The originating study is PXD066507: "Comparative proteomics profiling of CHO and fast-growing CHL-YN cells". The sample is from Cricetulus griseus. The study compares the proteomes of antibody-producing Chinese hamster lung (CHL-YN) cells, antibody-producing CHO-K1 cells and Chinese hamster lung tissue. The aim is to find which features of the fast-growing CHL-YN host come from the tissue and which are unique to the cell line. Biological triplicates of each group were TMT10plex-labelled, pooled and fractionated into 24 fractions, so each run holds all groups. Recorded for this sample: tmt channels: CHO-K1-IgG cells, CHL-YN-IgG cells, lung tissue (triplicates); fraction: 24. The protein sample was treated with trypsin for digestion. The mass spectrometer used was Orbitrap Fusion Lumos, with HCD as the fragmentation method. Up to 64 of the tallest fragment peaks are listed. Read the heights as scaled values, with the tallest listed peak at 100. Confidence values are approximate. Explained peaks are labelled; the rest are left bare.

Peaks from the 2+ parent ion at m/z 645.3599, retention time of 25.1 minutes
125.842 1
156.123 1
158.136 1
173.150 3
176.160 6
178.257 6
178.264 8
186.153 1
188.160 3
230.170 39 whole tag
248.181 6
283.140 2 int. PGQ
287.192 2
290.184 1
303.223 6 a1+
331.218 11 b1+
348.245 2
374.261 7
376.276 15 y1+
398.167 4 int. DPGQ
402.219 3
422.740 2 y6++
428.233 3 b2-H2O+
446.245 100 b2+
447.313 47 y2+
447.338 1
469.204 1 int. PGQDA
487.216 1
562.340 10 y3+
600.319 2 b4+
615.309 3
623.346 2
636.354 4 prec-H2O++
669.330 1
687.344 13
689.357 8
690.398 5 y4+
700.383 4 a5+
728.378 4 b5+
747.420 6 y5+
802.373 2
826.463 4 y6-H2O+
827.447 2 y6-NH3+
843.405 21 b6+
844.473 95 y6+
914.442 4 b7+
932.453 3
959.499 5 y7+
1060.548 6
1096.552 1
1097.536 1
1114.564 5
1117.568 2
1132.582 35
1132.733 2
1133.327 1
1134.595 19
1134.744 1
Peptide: [+229.1629]-TDPGQDAK[+229.1629] [99%]
Modified residues: a TMT 6/10/11-plex tag on the N-terminus and a TMT 6/10/11-plex tag on K8 | Mass error: +1.8 ppm | Explained intensity: 71% | Bond coverage: 7 of 7 | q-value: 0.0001 | Precursor neutral mass: 1288.705 Da | Residues whose order the peaks leave open: none